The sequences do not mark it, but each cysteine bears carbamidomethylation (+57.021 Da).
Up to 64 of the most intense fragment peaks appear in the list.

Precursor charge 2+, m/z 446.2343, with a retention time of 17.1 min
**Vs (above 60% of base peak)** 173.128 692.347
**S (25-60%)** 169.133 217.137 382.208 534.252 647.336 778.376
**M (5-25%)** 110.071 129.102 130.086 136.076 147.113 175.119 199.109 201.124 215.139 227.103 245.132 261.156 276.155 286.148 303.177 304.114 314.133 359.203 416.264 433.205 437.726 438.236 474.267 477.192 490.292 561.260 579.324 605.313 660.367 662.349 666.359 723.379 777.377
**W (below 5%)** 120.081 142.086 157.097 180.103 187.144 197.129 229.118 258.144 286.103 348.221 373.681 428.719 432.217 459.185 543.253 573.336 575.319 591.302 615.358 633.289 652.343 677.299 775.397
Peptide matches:
1. IMITGDNK (99%)
Modified residues: none | Chemical formula: C37H66N10O13S | Calculated mass: 890.4532 Da | Error: +1.0 ppm | Backbone bonds with an ion: 6 of 7 | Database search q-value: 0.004 | Observed mass: 890.454 Da | Order not shown by the fragments: G5-D6
Labelled peaks:
- 129.102: y1-H2O
- 130.086: y1-NH3
- 147.113: y1
- 217.137: a2
- 245.132: b2
- 261.156: y2
- 433.205: y4
- 437.726: prec-NH3++
- 534.252: y5
- 647.336: y6
- 778.376: y7

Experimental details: Sampled organism(s): Mus musculus. Conditions of this sample: material: primary myoblasts; genotype: floxed control (Tnf flox); time: 2 days differentiation; extract: cytoplasmic protein fraction. The proteins underwent trypsin digestion. Recorded with HCD fragmentation (instrument: Orbitrap Exploris 480).